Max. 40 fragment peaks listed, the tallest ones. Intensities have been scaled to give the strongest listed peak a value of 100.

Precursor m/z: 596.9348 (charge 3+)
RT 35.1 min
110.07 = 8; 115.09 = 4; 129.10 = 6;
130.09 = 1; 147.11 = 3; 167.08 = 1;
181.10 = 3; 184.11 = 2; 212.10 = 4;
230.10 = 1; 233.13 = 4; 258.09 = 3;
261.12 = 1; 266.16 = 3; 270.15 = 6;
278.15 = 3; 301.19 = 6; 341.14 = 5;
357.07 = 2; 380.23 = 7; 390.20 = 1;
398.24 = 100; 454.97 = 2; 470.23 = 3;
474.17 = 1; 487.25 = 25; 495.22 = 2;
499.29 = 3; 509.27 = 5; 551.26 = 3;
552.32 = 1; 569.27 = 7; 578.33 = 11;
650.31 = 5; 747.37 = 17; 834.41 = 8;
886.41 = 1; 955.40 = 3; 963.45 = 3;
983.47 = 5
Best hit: HKSESPC[Carbamidomethyl]ESPYPNEK
Confidence: 0.99
Alternative assignments: none close
Mods: carbamidomethylation on C7; Chemical formula: C75H113N21O28S; Calculated monoisotopic mass: 1787.7785 Da; Precursor error: +2.3 ppm; Share of listed intensity explained: 36%; Bond coverage: 9 of 14; From protein: THO complex subunit 2 (THOC2, Q8NI27); Neutral mass: 1787.783 Da; Order taken from the database: H1-K2, S3-S5, P6-C7, N13-E14
Fragment matches: 147.11 -> y1+, 390.20 -> y3+, 487.25 -> y4+, 650.31 -> y5+, 747.37 -> y6+, 834.41 -> y7+, 963.45 -> y8+, 266.16 -> b2+, 569.27 -> b5+, 955.40 -> b8+, 129.10 -> y1-H2O+, 130.09 -> y1-NH3+, 470.23 -> y4-NH3+, 551.26 -> b5-H2O+, 341.14 -> internal PNE, 474.17 -> internal ESPC[Carbamidomethyl], 110.07 -> imm H

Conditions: Source species: Homo sapiens. Experimental condition: strain: HEK293T; material: cells; method: Q Exactive, data-dependent MS/MS. Cleaved with trypsin. Fragmentation used: HCD.